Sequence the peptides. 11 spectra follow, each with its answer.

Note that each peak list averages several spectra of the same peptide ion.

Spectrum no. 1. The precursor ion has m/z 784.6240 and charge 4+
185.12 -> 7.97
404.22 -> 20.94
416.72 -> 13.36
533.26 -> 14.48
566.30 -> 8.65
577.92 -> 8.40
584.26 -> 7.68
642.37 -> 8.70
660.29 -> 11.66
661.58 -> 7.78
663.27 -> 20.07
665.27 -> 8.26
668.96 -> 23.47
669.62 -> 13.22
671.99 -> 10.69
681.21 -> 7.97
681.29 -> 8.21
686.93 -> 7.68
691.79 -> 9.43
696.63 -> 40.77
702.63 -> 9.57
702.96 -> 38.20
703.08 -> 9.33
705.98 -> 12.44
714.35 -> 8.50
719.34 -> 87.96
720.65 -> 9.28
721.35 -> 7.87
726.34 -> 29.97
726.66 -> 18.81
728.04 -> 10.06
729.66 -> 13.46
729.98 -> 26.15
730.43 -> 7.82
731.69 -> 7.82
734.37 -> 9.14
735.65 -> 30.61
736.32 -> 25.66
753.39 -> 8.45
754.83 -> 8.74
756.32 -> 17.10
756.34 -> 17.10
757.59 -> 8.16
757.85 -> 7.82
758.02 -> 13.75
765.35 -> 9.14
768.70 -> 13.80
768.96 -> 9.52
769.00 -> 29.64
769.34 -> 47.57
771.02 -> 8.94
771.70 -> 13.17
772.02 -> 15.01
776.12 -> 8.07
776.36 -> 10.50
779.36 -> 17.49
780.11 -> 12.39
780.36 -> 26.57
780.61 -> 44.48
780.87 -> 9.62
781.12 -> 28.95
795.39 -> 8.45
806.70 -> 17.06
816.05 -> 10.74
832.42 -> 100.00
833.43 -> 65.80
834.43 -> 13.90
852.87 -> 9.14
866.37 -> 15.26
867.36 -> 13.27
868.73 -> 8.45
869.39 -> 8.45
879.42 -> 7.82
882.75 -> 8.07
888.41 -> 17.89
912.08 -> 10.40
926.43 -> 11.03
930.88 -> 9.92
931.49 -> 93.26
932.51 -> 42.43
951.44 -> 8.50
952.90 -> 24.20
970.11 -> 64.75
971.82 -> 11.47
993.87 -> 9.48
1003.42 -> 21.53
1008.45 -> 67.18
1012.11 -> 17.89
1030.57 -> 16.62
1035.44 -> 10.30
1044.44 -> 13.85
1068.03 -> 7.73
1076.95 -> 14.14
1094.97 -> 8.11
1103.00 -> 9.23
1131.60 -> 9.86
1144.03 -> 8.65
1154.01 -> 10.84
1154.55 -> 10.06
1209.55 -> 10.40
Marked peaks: [(404.22, "y3"), (533.26, "y4"), (719.34, "y5"), (832.42, "y6"), (416.72, "y6(2+)"), (931.49, "y7"), (1030.57, "y8"), (1131.60, "y9"), (566.30, "y9(2+)"), (1068.03, "y19(2+)"), (926.43, "y25(3+)"), (970.11, "y26(3+)"), (756.34, "y27(4+)"), (866.37, "b16(2+)"), (577.92, "b16(3+)"), (668.96, "b19(3+)"), (702.63, "b20(3+)"), (735.65, "b21(3+)"), (1044.44, "b20-H2O(2+)"), (780.11, "prec-H2O(4+)"), (780.36, "prec-NH3(4+)"), (780.61, "prec-NH3(4+) iso1"), (780.87, "prec-NH3(4+) iso2"), (781.12, "prec-NH3(4+) iso3"), (833.43, "y6 iso1"), (834.43, "y6 iso2"), (932.51, "y7 iso1")]
Proposed sequence: LNMDAFHGDKDHGGVHDGTTVVLWEWAK (prob. 0.90)
Modified residues: none
Theoretical neutral mass: 3134.4669 Da

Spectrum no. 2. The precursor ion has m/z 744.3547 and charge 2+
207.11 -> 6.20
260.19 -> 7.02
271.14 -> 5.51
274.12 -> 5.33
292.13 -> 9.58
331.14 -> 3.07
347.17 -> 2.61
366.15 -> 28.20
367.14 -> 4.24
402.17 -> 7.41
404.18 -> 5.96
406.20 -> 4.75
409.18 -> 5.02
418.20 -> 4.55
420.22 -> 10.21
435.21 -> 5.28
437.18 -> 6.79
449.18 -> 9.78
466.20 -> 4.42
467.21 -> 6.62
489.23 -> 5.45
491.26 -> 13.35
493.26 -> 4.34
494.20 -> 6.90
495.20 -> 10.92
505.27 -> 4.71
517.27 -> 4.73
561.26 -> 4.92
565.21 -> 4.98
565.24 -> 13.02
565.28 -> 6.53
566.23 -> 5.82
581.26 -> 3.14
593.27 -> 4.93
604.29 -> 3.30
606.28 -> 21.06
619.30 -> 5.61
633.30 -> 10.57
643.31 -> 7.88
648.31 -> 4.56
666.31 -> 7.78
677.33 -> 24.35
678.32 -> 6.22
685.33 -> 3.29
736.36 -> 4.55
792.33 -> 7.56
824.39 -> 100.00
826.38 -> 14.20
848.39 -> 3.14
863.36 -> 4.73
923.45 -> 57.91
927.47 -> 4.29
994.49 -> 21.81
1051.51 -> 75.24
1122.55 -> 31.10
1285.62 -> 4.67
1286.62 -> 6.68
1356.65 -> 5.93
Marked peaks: [(260.19, "y2"), (420.22, "y3"), (491.26, "y4"), (606.28, "y5"), (677.33, "y6"), (824.39, "y7"), (923.45, "y8"), (994.49, "y9"), (1051.51, "y10"), (1122.55, "y11"), (1285.62, "y12"), (643.31, "y12(2+)"), (1356.65, "y13"), (366.15, "b3"), (437.18, "b4"), (494.20, "b5"), (565.24, "b6"), (489.23, "y9-NH3(2+)"), (466.20, "a5"), (274.12, "internal C(cam)L"), (292.13, "internal YAG"), (367.14, "b3 iso1"), (1286.62, "y12 iso1")]
Proposed sequence: MAYAGAVFADAC(cam)LK (prob. 0.99)
Modified residues: carbamidomethylation on C12
Theoretical neutral mass: 1486.6949 Da

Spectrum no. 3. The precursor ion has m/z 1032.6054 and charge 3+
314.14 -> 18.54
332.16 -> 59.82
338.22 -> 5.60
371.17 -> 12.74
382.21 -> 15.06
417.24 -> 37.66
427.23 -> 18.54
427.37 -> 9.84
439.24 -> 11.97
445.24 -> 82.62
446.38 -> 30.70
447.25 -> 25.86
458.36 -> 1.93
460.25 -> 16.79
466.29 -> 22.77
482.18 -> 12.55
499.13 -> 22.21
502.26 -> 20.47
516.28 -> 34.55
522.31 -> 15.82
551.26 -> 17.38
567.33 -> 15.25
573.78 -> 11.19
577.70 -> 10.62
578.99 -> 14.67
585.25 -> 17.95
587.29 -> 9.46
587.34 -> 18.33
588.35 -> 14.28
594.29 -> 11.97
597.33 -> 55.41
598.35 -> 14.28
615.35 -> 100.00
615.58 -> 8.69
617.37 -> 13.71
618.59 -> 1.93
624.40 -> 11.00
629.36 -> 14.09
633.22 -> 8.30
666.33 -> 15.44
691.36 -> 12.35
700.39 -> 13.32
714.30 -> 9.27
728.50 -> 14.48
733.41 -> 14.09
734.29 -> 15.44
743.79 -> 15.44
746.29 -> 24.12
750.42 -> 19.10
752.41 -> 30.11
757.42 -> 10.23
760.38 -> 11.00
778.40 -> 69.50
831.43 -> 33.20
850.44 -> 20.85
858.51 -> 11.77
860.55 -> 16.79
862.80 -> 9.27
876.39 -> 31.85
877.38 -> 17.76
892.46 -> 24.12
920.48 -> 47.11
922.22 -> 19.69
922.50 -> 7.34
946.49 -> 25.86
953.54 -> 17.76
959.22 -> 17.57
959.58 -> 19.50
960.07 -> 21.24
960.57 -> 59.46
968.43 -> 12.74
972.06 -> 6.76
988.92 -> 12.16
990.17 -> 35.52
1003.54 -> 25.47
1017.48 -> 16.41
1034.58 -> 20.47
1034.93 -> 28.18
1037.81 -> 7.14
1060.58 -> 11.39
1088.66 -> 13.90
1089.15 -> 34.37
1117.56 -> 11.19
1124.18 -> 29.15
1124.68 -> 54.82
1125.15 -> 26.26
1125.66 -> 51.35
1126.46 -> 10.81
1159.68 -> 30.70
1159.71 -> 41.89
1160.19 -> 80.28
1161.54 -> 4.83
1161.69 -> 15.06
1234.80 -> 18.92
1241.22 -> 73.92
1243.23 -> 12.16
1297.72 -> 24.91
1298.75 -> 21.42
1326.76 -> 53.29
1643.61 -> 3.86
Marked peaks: [(728.50, "y6"), (1088.66, "y18(2+)"), (1124.18, "y19(2+)"), (1159.71, "y20(2+)"), (1297.72, "y22(2+)"), (922.22, "y24(3+)"), (988.92, "y26(3+)"), (332.16, "b3"), (445.24, "b4"), (502.26, "b5"), (615.35, "b6"), (778.40, "b7"), (920.48, "b9"), (1241.22, "b22(2+)"), (314.14, "b3-H2O"), (427.23, "b4-H2O"), (597.33, "b6-H2O"), (760.38, "b7-H2O"), (831.43, "b8-H2O"), (417.24, "a4"), (750.42, "a7"), (447.25, "internal LGLY"), (1089.15, "y18(2+) iso1"), (1124.68, "y19(2+) iso1")]
Proposed sequence: MSLLGLYAAIFMIIALEIKFELTLLLR (prob. 0.90)
Modified residues: none
Theoretical neutral mass: 3094.7942 Da

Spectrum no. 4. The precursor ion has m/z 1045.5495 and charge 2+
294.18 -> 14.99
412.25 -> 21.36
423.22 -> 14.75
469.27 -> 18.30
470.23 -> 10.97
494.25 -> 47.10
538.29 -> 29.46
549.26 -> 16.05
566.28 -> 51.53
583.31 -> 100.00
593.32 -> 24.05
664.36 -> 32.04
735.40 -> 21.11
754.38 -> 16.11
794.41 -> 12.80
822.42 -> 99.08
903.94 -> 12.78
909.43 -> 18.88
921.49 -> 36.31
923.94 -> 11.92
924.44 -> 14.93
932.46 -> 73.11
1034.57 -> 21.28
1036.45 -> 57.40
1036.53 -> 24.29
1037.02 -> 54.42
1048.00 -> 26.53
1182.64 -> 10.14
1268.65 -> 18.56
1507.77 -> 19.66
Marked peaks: [(294.18, "y2"), (423.22, "y3"), (494.25, "y4"), (593.32, "y5"), (664.36, "y6"), (735.40, "y7"), (822.42, "y8"), (921.49, "y9"), (1034.57, "y10"), (1507.77, "y14"), (754.38, "y14(2+)"), (903.94, "y17(2+)"), (932.46, "y18(2+)"), (412.25, "b4"), (469.27, "b5"), (583.31, "b6"), (794.41, "b8"), (909.43, "b9"), (1268.65, "b12"), (923.94, "y18-NH3(2+)"), (566.28, "b6-NH3"), (1036.53, "prec-H2O(2+)"), (1037.02, "prec-NH3(2+)"), (924.44, "y18-NH3(2+) iso1")]
Proposed sequence: LIGQGNPNDFLVSAAVAEFK (prob. 0.99)
Modified residues: none
Theoretical neutral mass: 2089.0844 Da

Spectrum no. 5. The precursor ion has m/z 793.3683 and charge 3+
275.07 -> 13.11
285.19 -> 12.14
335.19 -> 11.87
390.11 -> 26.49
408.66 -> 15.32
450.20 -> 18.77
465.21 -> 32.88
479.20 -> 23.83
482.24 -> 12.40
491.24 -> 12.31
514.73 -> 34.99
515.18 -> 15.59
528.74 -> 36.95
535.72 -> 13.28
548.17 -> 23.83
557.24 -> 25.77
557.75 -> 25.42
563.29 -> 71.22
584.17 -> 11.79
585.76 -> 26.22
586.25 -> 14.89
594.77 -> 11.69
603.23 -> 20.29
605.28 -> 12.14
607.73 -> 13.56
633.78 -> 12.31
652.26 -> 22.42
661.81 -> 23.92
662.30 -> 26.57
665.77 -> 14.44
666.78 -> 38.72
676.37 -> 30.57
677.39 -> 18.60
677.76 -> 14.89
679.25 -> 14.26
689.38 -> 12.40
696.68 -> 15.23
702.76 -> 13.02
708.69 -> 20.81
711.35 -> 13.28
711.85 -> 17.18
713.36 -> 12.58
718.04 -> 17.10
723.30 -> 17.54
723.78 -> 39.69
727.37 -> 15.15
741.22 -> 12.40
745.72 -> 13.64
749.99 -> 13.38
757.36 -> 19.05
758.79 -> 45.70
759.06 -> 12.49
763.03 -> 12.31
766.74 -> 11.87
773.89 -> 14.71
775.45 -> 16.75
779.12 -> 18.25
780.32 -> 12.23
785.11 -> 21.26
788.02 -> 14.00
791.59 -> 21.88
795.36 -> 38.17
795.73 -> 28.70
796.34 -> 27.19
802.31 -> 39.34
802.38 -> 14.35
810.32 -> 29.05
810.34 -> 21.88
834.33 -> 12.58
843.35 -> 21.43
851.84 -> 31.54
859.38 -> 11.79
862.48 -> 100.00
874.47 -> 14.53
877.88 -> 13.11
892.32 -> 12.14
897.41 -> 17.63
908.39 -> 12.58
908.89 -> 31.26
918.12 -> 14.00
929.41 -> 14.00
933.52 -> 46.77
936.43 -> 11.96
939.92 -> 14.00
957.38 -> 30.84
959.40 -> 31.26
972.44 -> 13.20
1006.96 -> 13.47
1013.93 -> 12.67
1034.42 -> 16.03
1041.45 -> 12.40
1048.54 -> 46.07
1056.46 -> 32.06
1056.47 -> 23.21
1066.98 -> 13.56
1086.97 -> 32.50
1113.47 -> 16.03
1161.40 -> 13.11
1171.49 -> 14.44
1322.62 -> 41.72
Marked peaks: [(335.19, "y3"), (450.20, "y4"), (563.29, "y5"), (676.37, "y6"), (775.45, "y7"), (862.48, "y8"), (933.52, "y9"), (1048.54, "y10"), (1322.62, "y13"), (661.81, "y13(2+)"), (711.35, "y14(2+)"), (810.34, "b6"), (957.38, "b7"), (479.20, "b7(2+)"), (1056.47, "b8"), (528.74, "b8(2+)"), (1113.47, "b9"), (557.24, "b9(2+)"), (585.76, "b10(2+)"), (665.77, "b11(2+)"), (723.30, "b12(2+)"), (758.79, "b13(2+)"), (802.31, "b14(2+)"), (851.84, "b15(2+)"), (908.39, "b16(2+)"), (929.41, "a7"), (390.11, "internal GGC(cam)D"), (557.75, "b9(2+) iso1"), (662.30, "y13(2+) iso1"), (711.85, "y14(2+) iso1")]
Proposed sequence: LHFHDC(cam)FVGGC(cam)DASVLIDSTK (prob. 0.99)
Modified residues: carbamidomethylation on C6 and carbamidomethylation on C11
Theoretical neutral mass: 2377.0831 Da

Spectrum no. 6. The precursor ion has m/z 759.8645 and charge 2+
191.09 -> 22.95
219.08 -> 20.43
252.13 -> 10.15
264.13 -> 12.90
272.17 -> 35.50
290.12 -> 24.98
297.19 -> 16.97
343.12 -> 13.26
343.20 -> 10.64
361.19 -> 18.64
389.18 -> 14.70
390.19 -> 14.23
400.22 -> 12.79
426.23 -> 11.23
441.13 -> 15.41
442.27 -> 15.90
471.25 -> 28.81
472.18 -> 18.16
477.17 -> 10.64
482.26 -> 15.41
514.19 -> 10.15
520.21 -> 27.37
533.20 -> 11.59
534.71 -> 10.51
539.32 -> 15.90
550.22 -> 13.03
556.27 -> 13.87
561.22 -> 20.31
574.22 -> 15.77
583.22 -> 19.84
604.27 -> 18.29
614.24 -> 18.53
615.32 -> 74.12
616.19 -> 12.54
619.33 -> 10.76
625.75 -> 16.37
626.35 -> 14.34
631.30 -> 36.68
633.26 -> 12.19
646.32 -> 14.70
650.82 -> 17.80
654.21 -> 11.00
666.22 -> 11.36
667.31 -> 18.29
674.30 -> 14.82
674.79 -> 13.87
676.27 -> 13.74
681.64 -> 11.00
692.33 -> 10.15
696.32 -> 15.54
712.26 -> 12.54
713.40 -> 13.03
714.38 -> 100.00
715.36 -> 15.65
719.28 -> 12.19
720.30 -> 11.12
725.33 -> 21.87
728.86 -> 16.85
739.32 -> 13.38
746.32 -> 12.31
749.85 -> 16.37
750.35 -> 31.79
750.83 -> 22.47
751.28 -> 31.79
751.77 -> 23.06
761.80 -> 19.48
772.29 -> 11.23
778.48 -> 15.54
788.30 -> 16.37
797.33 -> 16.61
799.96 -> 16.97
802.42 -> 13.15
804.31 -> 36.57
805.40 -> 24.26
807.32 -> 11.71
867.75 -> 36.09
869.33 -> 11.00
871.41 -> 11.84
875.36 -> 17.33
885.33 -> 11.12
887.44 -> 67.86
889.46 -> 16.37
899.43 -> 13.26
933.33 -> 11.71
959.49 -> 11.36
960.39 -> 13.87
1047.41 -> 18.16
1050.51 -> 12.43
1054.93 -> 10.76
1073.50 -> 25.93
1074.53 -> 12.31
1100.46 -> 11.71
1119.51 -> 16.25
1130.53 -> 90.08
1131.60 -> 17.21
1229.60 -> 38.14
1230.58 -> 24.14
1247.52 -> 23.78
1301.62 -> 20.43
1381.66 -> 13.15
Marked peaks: [(272.17, "y2"), (343.20, "y3"), (442.27, "y4"), (539.32, "y5"), (626.35, "y6"), (713.40, "y7"), (887.44, "y9"), (1073.50, "y11"), (1130.53, "y12"), (1229.60, "y13"), (615.32, "y13(2+)"), (650.82, "y14(2+)"), (219.08, "b2"), (290.12, "b3"), (389.18, "b4"), (561.22, "b6"), (719.28, "b8"), (1247.52, "b14"), (471.25, "y10-NH3(2+)"), (614.24, "b7-H2O"), (788.30, "b9-H2O"), (875.36, "b10-H2O"), (191.09, "a2"), (361.19, "a4"), (750.83, "prec-H2O(2+)"), (1230.58, "y13 iso1")]
Proposed sequence: M(ox)AAVGDASSSSPVAPR (prob. 0.99)
Modified residues: oxidation on M1
Theoretical neutral mass: 1517.7144 Da

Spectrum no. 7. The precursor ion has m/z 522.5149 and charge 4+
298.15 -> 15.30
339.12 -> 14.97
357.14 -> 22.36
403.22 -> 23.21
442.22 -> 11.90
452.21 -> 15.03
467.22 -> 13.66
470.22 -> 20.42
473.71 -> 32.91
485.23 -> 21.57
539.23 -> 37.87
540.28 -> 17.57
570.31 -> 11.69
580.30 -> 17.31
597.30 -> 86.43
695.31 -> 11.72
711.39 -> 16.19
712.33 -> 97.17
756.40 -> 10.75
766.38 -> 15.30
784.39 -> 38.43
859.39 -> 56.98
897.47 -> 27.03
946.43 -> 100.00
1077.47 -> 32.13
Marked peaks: [(403.22, "y3"), (540.28, "y4"), (597.30, "y5"), (712.33, "y6"), (859.39, "y7"), (946.43, "y8"), (473.71, "y8(2+)"), (1077.47, "y9"), (539.23, "y9(2+)"), (784.39, "b7"), (897.47, "b8"), (695.31, "y6-NH3"), (766.38, "b7-H2O"), (756.40, "a7"), (357.14, "internal PDGS"), (470.22, "internal PDGSL")]
Proposed sequence: LWKPDGSLLMSFDGHLDR (prob. 0.99)
Modified residues: none
Theoretical neutral mass: 2086.0306 Da

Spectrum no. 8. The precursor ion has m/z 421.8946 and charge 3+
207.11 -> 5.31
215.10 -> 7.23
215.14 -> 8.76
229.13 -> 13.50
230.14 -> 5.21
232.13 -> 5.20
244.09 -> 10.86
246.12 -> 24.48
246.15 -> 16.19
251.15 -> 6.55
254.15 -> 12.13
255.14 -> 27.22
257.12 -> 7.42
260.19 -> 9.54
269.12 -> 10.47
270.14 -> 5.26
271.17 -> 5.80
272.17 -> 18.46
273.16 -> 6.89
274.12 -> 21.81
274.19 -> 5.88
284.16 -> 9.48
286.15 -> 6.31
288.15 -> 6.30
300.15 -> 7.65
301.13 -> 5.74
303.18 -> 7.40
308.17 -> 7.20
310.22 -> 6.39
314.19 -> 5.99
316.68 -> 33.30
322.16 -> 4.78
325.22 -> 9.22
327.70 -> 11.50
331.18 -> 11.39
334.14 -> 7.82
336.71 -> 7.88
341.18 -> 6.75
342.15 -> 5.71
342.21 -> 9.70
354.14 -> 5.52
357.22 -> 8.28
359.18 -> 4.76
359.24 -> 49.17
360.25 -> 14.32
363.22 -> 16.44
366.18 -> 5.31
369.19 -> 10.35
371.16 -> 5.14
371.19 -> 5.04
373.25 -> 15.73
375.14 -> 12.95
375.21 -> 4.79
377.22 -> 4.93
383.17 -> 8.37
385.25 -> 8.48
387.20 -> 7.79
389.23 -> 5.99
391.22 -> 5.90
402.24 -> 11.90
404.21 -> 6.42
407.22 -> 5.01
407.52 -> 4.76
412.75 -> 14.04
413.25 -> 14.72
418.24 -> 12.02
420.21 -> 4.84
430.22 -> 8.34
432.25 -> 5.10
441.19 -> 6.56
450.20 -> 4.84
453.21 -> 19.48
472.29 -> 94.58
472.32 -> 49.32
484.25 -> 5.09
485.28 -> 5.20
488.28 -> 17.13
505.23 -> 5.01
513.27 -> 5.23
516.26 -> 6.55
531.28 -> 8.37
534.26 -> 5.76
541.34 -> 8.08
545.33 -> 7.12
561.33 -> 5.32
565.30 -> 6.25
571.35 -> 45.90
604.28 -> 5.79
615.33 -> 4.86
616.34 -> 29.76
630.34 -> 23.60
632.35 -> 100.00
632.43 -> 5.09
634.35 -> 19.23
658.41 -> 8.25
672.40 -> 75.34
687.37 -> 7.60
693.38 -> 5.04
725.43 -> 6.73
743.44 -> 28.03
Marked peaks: [(274.19, "y2"), (373.25, "y3"), (488.28, "y4"), (616.34, "y6"), (687.37, "y7"), (215.14, "b2"), (430.22, "b4"), (516.26, "y10-H2O(2+)"), (284.16, "b3-H2O")]
Proposed sequence: LTSQFAGADVVR (prob. 0.90)
Modified residues: none
Theoretical neutral mass: 1262.6619 Da

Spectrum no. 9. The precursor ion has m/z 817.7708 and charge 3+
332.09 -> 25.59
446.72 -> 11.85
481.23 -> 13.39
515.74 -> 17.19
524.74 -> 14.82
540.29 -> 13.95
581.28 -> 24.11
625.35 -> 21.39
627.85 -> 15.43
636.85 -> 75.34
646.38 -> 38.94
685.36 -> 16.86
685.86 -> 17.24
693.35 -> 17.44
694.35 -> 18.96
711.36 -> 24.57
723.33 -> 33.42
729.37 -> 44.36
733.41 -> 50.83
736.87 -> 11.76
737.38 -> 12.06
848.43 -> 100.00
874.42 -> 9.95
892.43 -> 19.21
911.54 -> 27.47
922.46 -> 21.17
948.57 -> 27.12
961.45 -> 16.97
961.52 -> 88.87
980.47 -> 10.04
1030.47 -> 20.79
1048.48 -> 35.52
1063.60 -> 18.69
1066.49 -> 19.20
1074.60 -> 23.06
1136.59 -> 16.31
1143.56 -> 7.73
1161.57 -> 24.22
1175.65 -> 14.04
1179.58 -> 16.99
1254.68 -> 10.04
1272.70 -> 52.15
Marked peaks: [(646.38, "y6"), (733.41, "y7"), (848.43, "y8"), (961.52, "y9"), (1074.60, "y10"), (1175.65, "y11"), (1272.70, "y12"), (636.85, "y12(2+)"), (729.37, "b8"), (892.43, "b9"), (1066.49, "b11"), (1179.58, "b12"), (1254.68, "y12-H2O"), (627.85, "y12-H2O(2+)"), (711.36, "b8-H2O"), (874.42, "b9-H2O"), (961.45, "b10-H2O"), (1048.48, "b11-H2O"), (1161.57, "b12-H2O"), (540.29, "internal PTIID")]
Proposed sequence: PLSVSSSAYSSLPTIIDSGTVITR (prob. 0.90)
Modified residues: none
Theoretical neutral mass: 2450.2904 Da

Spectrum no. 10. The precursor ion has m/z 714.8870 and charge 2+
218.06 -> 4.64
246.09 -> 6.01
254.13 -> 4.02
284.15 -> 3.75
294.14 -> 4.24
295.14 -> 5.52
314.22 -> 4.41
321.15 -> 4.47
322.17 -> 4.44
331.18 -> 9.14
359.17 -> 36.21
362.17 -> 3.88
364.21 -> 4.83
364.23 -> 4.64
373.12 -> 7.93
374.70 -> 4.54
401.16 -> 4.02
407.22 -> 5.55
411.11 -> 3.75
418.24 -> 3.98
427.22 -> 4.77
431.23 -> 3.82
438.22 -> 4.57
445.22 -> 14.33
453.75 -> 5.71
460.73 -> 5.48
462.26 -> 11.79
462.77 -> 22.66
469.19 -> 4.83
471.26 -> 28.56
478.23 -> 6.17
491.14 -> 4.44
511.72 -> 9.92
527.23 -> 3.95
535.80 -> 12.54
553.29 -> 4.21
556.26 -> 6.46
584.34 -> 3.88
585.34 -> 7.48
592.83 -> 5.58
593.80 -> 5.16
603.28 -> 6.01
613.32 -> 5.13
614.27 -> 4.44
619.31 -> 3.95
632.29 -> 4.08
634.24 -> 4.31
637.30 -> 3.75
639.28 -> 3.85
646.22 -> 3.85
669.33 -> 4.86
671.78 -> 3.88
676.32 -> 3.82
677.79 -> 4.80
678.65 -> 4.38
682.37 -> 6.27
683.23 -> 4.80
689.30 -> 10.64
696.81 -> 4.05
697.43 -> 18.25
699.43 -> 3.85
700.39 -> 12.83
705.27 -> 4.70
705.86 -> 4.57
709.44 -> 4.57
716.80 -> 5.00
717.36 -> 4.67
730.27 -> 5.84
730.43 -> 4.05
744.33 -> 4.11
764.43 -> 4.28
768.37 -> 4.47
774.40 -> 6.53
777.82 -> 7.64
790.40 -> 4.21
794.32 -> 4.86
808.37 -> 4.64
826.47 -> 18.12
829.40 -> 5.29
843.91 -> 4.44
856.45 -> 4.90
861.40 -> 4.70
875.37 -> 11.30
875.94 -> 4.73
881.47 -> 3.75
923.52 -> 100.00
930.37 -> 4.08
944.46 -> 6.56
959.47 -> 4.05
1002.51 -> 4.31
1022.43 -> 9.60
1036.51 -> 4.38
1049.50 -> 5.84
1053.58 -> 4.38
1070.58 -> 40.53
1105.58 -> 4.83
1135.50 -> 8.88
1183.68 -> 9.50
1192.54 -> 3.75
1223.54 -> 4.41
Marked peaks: [(471.26, "y4"), (584.34, "y5"), (697.43, "y6"), (826.47, "y7"), (923.52, "y8"), (462.26, "y8(2+)"), (1070.58, "y9"), (535.80, "y9(2+)"), (1183.68, "y10"), (246.09, "b2"), (359.17, "b3"), (603.28, "b5"), (453.75, "y8-NH3(2+)"), (1053.58, "y9-NH3"), (331.18, "a3"), (705.86, "prec-H2O(2+)")]
Proposed sequence: NMIFPEILPQAR (prob. 0.99)
Modified residues: none
Theoretical neutral mass: 1427.7595 Da

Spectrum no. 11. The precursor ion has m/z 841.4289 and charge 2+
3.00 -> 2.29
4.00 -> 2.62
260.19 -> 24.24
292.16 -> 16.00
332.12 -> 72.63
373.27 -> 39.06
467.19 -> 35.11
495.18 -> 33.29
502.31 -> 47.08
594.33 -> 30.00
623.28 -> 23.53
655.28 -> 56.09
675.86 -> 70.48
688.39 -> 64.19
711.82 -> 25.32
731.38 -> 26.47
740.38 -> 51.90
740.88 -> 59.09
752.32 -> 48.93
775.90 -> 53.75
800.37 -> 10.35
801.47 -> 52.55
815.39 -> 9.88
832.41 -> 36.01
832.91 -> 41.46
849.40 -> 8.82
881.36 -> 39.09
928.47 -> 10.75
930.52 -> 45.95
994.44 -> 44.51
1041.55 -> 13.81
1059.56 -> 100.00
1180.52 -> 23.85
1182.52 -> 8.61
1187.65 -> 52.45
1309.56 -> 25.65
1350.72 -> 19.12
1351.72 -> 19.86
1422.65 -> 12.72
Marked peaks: [(260.19, "y2"), (373.27, "y3"), (502.31, "y4"), (688.39, "y5"), (801.47, "y6"), (930.52, "y7"), (1059.56, "y8"), (1187.65, "y9"), (594.33, "y9(2+)"), (1350.72, "y10"), (675.86, "y10(2+)"), (740.38, "y11(2+)"), (775.90, "y12(2+)"), (332.12, "b3"), (495.18, "b4"), (623.28, "b5"), (752.32, "b6"), (881.36, "b7"), (994.44, "b8"), (1180.52, "b9"), (1309.56, "b10"), (655.28, "b10(2+)"), (1422.65, "b11"), (711.82, "b11(2+)"), (1041.55, "y8-H2O"), (731.38, "y11-H2O(2+)"), (467.19, "a4"), (832.41, "prec-H2O(2+)"), (832.91, "prec-NH3(2+)"), (292.16, "internal YK"), (740.88, "y11(2+) iso1"), (1351.72, "y10 iso1")]
Proposed sequence: MAEYKEELWELLK (prob. 0.99)
Modified residues: none
Theoretical neutral mass: 1680.8433 Da

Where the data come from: The material is from Zea mays. Which fragmentation method? CID.